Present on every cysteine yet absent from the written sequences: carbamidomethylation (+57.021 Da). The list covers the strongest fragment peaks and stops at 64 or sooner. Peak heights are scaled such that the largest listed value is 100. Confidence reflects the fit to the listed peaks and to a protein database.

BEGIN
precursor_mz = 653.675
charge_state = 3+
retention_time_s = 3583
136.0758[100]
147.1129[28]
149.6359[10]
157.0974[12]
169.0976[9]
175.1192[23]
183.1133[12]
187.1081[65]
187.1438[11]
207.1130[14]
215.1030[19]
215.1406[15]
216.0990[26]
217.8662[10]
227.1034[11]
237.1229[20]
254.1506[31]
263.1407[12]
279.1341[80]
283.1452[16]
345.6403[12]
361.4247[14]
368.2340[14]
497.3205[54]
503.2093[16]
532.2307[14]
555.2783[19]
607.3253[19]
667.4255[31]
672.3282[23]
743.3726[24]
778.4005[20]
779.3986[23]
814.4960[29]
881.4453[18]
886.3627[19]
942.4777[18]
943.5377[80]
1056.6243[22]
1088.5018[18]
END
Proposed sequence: RLVQLGFELCATEGTHK (0.99)
Chemical formula: C85H139N25O26S | Calculated mass: 1958.0044 Da | Intensity explained: 31% | Bonds covered: 8 of 16 | Protein's organism: Helicobacter pylori | Residues the ladder does not order: R1-Q4, L5-G6, T12-H16
Fragment assignments: 943.5377 [b8]; 497.3205 [b4]; 667.4255 [b6]; 814.4960 [b7]; 147.1129 [y1]; 743.3726 [y7]; 672.3282 [y6]; 779.3986 [b14-NH3^2+]; 1056.6243 [b9]

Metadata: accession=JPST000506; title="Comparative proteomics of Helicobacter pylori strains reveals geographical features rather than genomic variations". Sample details: organism: Helicobacter pylori. The proteins were cleaved with trypsin.